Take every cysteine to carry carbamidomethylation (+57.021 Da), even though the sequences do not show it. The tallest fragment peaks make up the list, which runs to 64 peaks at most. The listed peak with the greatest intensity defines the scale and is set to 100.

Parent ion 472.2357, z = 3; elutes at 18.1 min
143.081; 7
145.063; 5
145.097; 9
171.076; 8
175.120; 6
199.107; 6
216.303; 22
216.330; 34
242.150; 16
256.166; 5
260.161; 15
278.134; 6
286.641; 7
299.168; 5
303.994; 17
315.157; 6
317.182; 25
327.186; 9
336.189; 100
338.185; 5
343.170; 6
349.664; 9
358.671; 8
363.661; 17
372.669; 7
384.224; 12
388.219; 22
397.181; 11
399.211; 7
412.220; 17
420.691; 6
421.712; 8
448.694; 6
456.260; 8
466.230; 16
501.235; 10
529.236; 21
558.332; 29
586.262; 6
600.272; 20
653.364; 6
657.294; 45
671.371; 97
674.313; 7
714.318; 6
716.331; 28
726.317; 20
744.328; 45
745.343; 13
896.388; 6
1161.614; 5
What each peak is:
260.161 → y2
317.182 → y3
388.219 → y4
671.371 → y7
336.189 → y7^2
343.170 → b3
529.236 → b5
600.272 → b6
657.294 → b7
744.328 → b8
372.669 → b8^2
242.150 → y2-H2O
399.211 → y9-H2O^2
726.317 → b8-H2O
363.661 → b8-H2O^2
896.388 → b10-H2O
448.694 → b10-H2O^2
716.331 → a8
466.230 → precursor-H2O^3
143.081 → int P(+15.99)G-CO
171.076 → int P(+15.99)G
412.220 → int P(+15.99)GIAG
Peptide: GERGEAGSP(+15.99)GIAGP(+15.99)K - moderate, 75%; alternatively other - very weak, 25%

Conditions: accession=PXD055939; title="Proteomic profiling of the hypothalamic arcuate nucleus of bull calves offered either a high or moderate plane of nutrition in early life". The sample comes from Bos taurus. Experimental condition: material: hypothalamic arcuate nucleus. Proteins were subjected to digestion with trypsin. Instrument = Q Exactive HF; fragmentation = HCD.